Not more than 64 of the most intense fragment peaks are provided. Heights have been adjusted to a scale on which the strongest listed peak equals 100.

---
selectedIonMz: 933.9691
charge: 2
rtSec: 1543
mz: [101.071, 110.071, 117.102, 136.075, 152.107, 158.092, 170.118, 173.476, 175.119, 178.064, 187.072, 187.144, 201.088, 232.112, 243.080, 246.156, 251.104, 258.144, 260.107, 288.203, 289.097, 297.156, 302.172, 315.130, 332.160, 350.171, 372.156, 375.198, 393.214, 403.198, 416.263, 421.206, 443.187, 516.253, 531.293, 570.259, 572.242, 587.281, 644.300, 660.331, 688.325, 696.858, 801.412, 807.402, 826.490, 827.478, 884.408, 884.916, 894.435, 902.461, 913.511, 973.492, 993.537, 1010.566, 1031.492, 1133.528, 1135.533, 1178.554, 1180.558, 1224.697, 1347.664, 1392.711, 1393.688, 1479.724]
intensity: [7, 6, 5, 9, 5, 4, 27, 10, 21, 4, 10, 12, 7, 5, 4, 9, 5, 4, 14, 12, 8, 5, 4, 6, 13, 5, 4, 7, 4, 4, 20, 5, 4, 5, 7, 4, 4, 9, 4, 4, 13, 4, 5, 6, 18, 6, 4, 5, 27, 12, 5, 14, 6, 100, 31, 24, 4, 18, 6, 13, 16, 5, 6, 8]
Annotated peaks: Imm-Y 136.075; y1-NH3 158.092; y1 175.119; y2 246.156; b2 251.104; internal-SVA 258.144; b3-H2O 332.160; b3 350.171; y3 375.198; a4 393.214; b4-H2O 403.198; b4 421.206; y5-NH3 570.259; y5 587.281; y6 688.325; y7 801.412; b7 894.435; y8 902.461; y9 973.492; y10 1133.528; y11 1347.664
Potential peptides: {"YSVAVK(+86.04)C(+57.02)ATITPDEAR": "90%"}
Mods: hydroxyisobutyrylation on K6 and carbamidomethylation on C7 | Elemental formula: C80H131N21O28S | Theoretical neutral mass: 1865.9193 Da | Precursor error: +2.3 ppm | Share of listed intensity explained: 33% | Cleavages seen: 13 of 15 | Organism: Mus musculus | Measured neutral mass: 1865.924 Da | Stretches of unproven order: Y1-S2, P12-D13

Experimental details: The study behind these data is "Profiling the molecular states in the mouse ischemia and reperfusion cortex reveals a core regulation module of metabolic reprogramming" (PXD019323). Species of origin: Mus musculus. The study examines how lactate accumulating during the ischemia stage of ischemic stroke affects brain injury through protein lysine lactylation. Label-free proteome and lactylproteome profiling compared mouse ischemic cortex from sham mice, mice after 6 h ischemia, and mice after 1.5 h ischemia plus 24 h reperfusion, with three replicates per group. The peptides result from digestion with trypsin. Measured on Q Exactive Plus (HCD).